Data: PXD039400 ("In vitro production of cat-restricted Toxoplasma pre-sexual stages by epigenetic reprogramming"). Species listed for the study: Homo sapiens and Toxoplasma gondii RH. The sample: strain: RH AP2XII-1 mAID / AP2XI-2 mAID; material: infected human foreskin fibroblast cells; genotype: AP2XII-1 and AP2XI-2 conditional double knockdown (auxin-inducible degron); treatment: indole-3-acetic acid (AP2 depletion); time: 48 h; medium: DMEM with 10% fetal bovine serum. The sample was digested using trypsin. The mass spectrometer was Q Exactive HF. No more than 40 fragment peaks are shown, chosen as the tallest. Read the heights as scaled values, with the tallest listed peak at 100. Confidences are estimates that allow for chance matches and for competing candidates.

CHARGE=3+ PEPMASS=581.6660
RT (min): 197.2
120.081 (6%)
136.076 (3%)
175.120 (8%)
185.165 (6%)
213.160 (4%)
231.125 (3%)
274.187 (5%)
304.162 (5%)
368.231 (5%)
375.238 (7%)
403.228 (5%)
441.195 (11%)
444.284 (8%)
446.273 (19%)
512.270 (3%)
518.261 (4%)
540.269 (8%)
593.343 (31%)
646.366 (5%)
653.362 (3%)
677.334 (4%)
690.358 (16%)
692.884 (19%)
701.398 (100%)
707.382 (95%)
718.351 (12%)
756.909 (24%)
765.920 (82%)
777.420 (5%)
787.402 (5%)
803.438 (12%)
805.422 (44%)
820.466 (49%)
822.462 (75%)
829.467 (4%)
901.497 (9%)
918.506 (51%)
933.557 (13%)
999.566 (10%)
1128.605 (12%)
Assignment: VLEPLRELFKDEVR
Reliability: 0.99
Mods: none
Elemental formula: C79H131N21O23
Calculated mass: 1741.9727 Da
Precursor error: +2.0 ppm
Explained intensity: 49%
Bond coverage: 7 of 13
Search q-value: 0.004
Precursor neutral mass: 1741.976 Da
Peak assignments: F immonium 120.081; y_1 175.120; a_2 185.165; b_2 213.160; y_2 274.187; y_3 403.228; y_4 518.261; y_11-NH3 2+ 692.884; y_11 2+ 701.398; y_12-H2O 2+ 756.909; y_12 2+ 765.920; b_7-NH3 820.466; y_13 2+ 822.462